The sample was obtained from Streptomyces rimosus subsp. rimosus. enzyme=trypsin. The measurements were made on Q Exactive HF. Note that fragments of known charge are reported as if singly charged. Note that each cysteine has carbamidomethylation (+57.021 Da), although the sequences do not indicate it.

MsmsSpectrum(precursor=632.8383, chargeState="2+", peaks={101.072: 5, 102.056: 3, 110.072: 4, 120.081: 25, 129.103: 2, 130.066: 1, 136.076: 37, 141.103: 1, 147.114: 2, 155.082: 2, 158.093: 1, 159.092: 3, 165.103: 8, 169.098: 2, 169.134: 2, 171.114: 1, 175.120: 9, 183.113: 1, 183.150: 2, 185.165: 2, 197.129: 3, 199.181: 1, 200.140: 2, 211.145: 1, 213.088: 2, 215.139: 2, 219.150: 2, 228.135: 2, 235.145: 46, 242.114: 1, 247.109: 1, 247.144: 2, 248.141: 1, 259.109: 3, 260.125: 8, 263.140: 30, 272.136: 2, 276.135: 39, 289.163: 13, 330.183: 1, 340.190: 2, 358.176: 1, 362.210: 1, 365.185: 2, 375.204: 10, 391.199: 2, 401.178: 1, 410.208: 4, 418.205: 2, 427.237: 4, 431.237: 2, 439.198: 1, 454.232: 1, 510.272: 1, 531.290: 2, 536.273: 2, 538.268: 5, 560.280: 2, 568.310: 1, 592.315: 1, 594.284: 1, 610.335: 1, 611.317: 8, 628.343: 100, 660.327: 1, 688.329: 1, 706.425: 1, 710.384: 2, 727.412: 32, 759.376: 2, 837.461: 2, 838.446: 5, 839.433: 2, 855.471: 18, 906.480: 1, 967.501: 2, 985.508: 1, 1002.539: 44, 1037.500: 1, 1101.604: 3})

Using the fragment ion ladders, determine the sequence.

Since the precursor at m/z 632.8383 has charge 2+, its neutral mass is 1263.662 Da.

Reading the y ions from the C-terminus, with water plus a proton (19.018) as the start:
y1 175.120: +156.102 = R
y2 289.163: +114.043 = N
y3 418.205: +129.042 = E
y4 531.290: +113.085 = L/I
y5 628.343: +97.053 = P
y6 727.412: +99.069 = V
y7 855.471: +128.059 = Q
y8 1002.539: +147.068 = F
y9 1101.604: +99.065 = V
MH+ - last y ion: 163.07 = Y

Starting from a proton (1.007), the b series reads from the N-terminus:
b2 263.140: +262.133 = a gap, perhaps V + Y
b3 410.208: +147.068 = F
b4 538.268: +128.060 = Q

YVFQVPLENR matches; calculated mass 1263.661 Da. The ladders do not distinguish L from I.

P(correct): 0.99
Annotated peaks:
y1	175.120
y2	289.163
y3	418.205
y4	531.290
y5	628.343
y6	727.412
y7	855.471
y8	1002.539
y9	1101.604
b2	263.140
b3	410.208
b4	538.268
y1-NH3	158.093
y2-NH3	272.136
y3-NH3	401.178
y5-H2O	610.335
y5-NH3	611.317
y6-NH3	710.384
y7-H2O	837.461
y7-NH3	838.446
y8-NH3	985.508
a2	235.145
a4	510.272
int. VP-CO	169.134
int. PL-CO	183.150
int. VP	197.129
int. QV-CO	200.140
int. PL	211.145
int. VF-CO	219.150
int. QV	228.135
int. VF	247.144
int. FQ-CO	248.141
int. FQ	276.135
int. PLE	340.190
int. VFQ	375.204
int. PLEN	454.232
imm Q	101.072
imm E	102.056
imm F	120.081
imm Y	136.076